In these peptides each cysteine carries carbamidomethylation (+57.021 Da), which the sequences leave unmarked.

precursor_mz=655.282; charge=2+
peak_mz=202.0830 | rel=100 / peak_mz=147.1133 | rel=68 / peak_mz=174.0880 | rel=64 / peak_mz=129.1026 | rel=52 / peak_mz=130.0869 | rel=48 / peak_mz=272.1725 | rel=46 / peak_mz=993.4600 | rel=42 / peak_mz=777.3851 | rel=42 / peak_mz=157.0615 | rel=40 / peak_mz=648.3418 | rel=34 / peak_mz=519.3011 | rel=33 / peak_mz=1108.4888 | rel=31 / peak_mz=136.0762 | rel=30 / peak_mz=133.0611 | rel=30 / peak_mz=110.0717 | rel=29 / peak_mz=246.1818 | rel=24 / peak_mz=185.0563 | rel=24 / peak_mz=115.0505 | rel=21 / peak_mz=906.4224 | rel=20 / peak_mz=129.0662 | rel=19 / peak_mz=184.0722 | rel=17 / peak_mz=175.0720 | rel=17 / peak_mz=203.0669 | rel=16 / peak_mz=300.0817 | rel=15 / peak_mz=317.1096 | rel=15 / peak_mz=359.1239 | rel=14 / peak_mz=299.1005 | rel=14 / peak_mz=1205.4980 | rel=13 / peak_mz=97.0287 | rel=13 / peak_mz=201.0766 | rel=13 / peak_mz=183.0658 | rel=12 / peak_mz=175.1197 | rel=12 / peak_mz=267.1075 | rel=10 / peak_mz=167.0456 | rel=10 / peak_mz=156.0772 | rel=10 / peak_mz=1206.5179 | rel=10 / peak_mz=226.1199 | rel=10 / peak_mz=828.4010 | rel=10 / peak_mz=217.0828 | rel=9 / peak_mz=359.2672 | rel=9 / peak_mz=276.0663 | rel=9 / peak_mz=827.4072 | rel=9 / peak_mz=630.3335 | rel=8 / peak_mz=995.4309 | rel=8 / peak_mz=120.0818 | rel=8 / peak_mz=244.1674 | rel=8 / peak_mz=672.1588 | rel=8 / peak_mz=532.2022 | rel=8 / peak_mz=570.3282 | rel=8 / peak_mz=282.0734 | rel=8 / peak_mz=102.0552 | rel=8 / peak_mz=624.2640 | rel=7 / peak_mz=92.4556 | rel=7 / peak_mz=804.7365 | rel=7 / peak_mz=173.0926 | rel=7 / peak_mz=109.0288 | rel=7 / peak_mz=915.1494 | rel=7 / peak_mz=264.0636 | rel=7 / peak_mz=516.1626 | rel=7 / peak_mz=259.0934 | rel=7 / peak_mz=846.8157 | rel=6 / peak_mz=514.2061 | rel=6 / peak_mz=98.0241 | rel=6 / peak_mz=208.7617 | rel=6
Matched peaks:
| m/z | ion |
|---|---|
| 202.0830 | b2 |
| 147.1133 | y1 |
| 174.0880 | a2 |
| 129.1026 | y1-H2O |
| 130.0869 | y1-NH3 |
| 993.4600 | y8 |
| 777.3851 | y6 |
| 648.3418 | y5 |
| 519.3011 | y4 |
| 1108.4888 | y9 |
| 246.1818 | y2 |
| 185.0563 | b2-NH3 |
| 906.4224 | y7 |
| 184.0722 | b2-H2O |
| 175.0720 | int. SD-CO |
| 203.0669 | int. SD |
| 300.0817 | b3-NH3 |
| 317.1096 | b3 |
| 299.1005 | b3-H2O |
| 217.0828 | int. SE |
| 359.2672 | y3 |
| 630.3335 | y5-H2O |
| 102.0552 | imm(E) |
| 516.1626 | b5-NH3 |
| 259.0934 | int. EE |
What it could be:
#1 NSDSEEECLVK | 99%
Calculated monoisotopic mass: 1308.5504 Da
Matched intensity: 59%
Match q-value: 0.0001
Precursor neutral mass: 1308.549 Da

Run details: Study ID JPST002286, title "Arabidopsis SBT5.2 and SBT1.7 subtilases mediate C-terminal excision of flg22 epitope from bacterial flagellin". The study sought Arabidopsis apoplastic proteases that cleave bacterial flagellin at the C-terminus of the flg22 epitope. Proteins secreted into submerged culture medium were separated by native two-dimensional electrophoresis, active gel pieces were found with a fluorescence-quenching substrate and identified by in-gel digestion proteomics. Flagellin digests made with medium from wild-type and subtilase mutant plants were compared, and the leaf apoplast proteome was compared with the submerged culture medium proteome. Experimental condition: organism: Arabidopsis thaliana; strain: Columbia; material: submerged culture medium; genotype: wild type; medium: B5 liquid medium with 1% sucrose; extract: Lys-C/trypsin digest. Enzyme used for proteolysis: trypsin. The peptide ions were fragmented by HCD; the mass spectrometer was Q Exactive.